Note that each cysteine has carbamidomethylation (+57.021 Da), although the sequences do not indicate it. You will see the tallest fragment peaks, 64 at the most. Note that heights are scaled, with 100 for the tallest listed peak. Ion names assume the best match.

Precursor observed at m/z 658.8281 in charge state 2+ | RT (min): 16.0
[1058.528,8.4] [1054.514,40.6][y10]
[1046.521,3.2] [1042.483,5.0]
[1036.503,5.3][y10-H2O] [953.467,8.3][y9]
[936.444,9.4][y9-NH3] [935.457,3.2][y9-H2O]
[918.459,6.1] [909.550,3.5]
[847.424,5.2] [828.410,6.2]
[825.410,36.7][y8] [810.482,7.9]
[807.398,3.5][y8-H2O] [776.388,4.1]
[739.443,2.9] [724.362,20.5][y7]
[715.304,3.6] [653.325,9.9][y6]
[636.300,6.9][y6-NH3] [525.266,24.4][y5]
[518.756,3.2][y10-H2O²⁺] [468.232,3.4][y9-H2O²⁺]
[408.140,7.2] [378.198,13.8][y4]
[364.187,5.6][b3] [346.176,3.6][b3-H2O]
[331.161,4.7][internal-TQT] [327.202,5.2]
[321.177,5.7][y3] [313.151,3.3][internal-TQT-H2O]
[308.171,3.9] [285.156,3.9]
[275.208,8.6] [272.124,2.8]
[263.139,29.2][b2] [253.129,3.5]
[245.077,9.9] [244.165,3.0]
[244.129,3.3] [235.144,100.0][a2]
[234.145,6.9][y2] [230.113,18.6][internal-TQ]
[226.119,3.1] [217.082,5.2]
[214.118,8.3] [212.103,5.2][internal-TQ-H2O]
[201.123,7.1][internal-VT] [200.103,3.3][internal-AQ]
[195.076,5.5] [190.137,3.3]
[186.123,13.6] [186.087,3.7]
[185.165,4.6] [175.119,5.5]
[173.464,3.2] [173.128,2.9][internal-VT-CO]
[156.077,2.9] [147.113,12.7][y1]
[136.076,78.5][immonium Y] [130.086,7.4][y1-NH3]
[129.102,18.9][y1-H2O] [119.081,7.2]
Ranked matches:
  YVTQTAQFGSSK | secure, 99%
PTMs: none
Formula: C58H89N15O20
Error: +0.6 ppm
Cleavages seen: 10 of 11
Order taken from the database: Y1-V2

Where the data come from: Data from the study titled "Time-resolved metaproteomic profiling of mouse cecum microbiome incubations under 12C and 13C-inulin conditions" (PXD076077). Protease for the digest: trypsin. The instrument was Orbitrap Fusion, and the fragmentation method was HCD.